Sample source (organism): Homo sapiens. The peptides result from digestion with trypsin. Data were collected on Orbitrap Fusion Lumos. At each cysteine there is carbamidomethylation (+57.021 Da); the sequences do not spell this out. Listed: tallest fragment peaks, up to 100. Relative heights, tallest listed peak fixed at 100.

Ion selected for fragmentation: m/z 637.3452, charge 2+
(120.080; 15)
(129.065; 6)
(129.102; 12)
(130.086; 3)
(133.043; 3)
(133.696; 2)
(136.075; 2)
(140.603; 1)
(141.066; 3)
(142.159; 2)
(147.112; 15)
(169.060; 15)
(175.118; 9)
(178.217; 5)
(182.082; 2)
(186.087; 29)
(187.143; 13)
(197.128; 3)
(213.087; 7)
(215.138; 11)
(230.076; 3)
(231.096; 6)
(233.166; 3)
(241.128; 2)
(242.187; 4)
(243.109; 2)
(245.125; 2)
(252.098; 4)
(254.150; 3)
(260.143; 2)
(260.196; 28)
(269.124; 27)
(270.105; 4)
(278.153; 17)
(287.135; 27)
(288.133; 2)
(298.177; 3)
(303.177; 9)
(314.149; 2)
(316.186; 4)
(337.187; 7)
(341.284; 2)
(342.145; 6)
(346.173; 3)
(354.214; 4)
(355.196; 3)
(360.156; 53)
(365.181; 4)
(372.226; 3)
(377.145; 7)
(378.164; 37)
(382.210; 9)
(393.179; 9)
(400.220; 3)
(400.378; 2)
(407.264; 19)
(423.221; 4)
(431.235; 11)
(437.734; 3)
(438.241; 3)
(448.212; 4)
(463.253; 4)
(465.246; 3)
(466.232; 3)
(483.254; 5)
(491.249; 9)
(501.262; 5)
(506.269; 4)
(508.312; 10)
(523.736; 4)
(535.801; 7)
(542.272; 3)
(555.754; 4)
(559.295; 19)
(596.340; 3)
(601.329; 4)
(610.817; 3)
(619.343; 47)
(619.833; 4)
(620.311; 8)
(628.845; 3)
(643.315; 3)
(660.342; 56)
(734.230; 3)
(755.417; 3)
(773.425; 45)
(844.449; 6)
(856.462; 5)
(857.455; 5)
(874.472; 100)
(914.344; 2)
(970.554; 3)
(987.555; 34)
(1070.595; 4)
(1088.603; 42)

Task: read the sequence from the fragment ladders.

Neutral mass 1272.676 Da (precursor m/z 637.3452, 2+).

The y series is read from the C-terminus and starts from water plus a proton (19.018):
y1 175.118: +156.100 = R
y2 303.177: +128.059 = Q
y3 431.235: +128.058 = Q
y4 559.295: +128.060 = Q
y5 660.342: +101.047 = T
y6 773.425: +113.083 = L/I
y7 874.472: +101.047 = T
y8 987.555: +113.083 = L/I
y9 1088.603: +101.048 = T
MH+ minus the last y ion: 185.08 = a gap that may be A + N, or G + Q (this step gives no order)

Here is the b series, read from the N-terminus and starting from a proton (1.007):
b2 186.087: +185.080 = a gap that may be A + N, or G + Q (this step gives no order)
b3 287.135: +101.048 = T
b4 400.220: +113.085 = L/I
b5 501.262: +101.042 = T

Reading, N- to C-terminus: <gap 185.080>TLTLTQQQR (unresolved stretches are given as masses). Any L could be I.

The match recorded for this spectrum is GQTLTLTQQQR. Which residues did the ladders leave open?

GQ weighs 185.080, for the gap of 185.080.
Total: 1272.679 Da calculated, 1272.676 Da from the precursor.

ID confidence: 99%
Explained peaks:
mz,ion
169.06,b2-NH3
175.12,y1
186.09,b2
187.14,internal TL-CO
197.13,internal TL-H2O
215.14,internal TL
269.12,b3-H2O
270.11,b3-NH3
287.14,b3
298.18,internal TLT-H2O
303.18,y2
316.19,internal TLT
372.23,a4
382.21,b4-H2O
400.22,b4
431.24,y3
483.25,b5-H2O
501.26,b5
535.80,y9-H2O++
542.27,y4-NH3
559.30,y4
596.34,b6-H2O
643.32,y5-NH3
660.34,y5
755.42,y6-H2O
773.43,y6
856.46,y7-H2O
874.47,y7
987.56,y8
1070.60,y9-H2O
1088.60,y9